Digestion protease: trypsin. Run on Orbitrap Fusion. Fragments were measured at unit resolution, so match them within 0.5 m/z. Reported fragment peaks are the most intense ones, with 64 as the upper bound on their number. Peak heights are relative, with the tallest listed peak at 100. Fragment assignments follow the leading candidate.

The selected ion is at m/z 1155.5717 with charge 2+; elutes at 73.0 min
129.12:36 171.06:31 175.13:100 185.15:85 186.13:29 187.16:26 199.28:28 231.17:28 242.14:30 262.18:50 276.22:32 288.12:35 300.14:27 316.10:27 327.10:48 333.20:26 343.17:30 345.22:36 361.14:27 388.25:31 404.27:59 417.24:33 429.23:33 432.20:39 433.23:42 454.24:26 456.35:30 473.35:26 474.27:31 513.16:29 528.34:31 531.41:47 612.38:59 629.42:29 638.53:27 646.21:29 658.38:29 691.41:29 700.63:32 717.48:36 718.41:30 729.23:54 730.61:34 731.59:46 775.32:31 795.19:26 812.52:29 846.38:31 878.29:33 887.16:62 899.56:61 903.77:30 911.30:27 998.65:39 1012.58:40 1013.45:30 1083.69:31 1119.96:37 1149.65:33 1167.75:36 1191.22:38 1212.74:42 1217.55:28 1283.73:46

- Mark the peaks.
  175.13 y1, 276.22 y2, 404.27 y3, 612.38 y5, 812.52 y7, 899.56 y8, 1012.58 y9, 1083.69 y10, 1212.74 y11, 1283.73 y12, 187.16 b2, 316.10 b3-H2O, 417.24 b4-H2O, 775.32 b8-H2O, 846.38 b9-H2O, 1013.45 y9 iso1

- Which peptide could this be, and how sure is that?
  EGFTTTGVAYAEAISTVHAQTR, almost certain, 99%